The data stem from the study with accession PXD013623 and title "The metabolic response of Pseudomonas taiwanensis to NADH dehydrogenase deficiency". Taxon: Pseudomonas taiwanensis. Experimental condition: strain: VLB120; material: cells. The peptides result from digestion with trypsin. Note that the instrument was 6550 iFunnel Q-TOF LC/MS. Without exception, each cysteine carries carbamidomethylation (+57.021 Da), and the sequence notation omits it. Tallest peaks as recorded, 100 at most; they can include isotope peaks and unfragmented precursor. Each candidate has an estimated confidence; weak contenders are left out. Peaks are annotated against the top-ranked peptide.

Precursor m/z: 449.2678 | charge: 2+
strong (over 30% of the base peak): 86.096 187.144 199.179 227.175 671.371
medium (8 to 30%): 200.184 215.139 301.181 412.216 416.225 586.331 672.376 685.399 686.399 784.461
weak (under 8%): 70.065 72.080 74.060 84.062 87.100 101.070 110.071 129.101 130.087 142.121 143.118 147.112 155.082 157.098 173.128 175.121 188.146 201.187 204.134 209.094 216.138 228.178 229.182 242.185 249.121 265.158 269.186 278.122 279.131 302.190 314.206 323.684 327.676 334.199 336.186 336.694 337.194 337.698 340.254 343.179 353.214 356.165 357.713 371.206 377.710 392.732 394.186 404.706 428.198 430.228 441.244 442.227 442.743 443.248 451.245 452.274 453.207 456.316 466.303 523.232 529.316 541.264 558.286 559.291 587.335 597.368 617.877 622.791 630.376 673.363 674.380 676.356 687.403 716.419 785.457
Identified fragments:
70.065	imm(P)
86.096	imm(L/I)
87.100	imm(L/I) iso1
101.070	imm(Q)
129.101	y1-H2O
130.087	y1-NH3
147.112	y1
155.082	internal-PG
199.179	a2
200.184	a2 iso1
201.187	a2 iso2
204.134	y2
227.175	b2
228.178	b2 iso1
301.181	y3
327.676	y6-NH3 2+
336.186	y6 2+
340.254	b3
392.732	y7 2+
412.216	y4-H2O
430.228	y4
541.264	y5-NH3
558.286	y5
597.368	b5
671.371	y6
672.376	y6 iso1
784.461	y7
785.457	y7 iso1
Suggested sequence: ILLQEPGK [probable, 90%]
Calculated mass: 896.5331 Da; Mass error: -13.4 ppm; Explained intensity: 54%; Protein match: DUF726 domain-containing protein (HU747_04755, A0ABR6V3A6); Location: 369-376; Protein's organism: Pseudomonas taiwanensis; Residues whose order the peaks leave open: none
Likely co-fragmented peptide: TIVGIGSPR [z=2] - b2 215.139, b3 314.206, y4 416.225, y6 586.331, y7 685.399